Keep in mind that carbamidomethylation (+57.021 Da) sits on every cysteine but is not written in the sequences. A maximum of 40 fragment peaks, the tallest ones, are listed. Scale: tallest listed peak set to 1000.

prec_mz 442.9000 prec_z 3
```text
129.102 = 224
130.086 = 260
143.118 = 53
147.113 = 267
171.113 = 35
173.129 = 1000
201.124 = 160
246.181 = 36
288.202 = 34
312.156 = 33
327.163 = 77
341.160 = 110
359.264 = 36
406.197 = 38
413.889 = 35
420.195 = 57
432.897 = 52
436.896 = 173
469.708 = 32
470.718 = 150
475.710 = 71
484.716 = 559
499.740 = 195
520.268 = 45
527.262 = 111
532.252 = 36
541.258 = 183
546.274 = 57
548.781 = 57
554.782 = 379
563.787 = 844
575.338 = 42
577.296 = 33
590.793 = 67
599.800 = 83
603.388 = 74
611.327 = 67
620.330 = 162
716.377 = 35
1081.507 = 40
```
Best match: SLSLLEASELVK, carrying a calcium ion in place of two protons (+37.947 Da) at an undetermined site 0.90
Neutral mass: 1325.678 Da
Peak annotations:
```text
129.102 = 224 <y1-18>
130.086 = 260 <y1-17>
143.118 = 53 <?>
147.113 = 267 <y1>
171.113 = 35 <?>
173.129 = 1000 <a2>
201.124 = 160 <b2>
246.181 = 36 <y2>
288.202 = 34 <?>
312.156 = 33 <?>
327.163 = 77 <?>
341.160 = 110 <?>
359.264 = 36 <y3>
406.197 = 38 <?>
413.889 = 35 <y11(3+)>
420.195 = 57 <?>
432.897 = 52 <?>
436.896 = 173 <parent-18(3+)>
469.708 = 32 <?>
470.718 = 150 <?>
475.710 = 71 <?>
484.716 = 559 <?>
499.740 = 195 <?>
520.268 = 45 <y9(2+)>
527.262 = 111 <?>
532.252 = 36 <?>
541.258 = 183 <?>
546.274 = 57 <?>
548.781 = 57 <?>
554.782 = 379 <y10-18(2+)>
563.787 = 844 <y10(2+)>
575.338 = 42 <y5>
577.296 = 33 <?>
590.793 = 67 <?>
599.800 = 83 <?>
603.388 = 74 <?>
611.327 = 67 <y11-18(2+)>
620.330 = 162 <y11(2+)>
716.377 = 35 <?>
1081.507 = 40 <b10>
```

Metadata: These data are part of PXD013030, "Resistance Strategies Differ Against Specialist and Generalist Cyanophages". Conditions of this sample: organism: Synechococcus; treatment: cyanophage infection. The protease here was trypsin. Peptides were fragmented with HCD and the spectra were recorded on Q Exactive.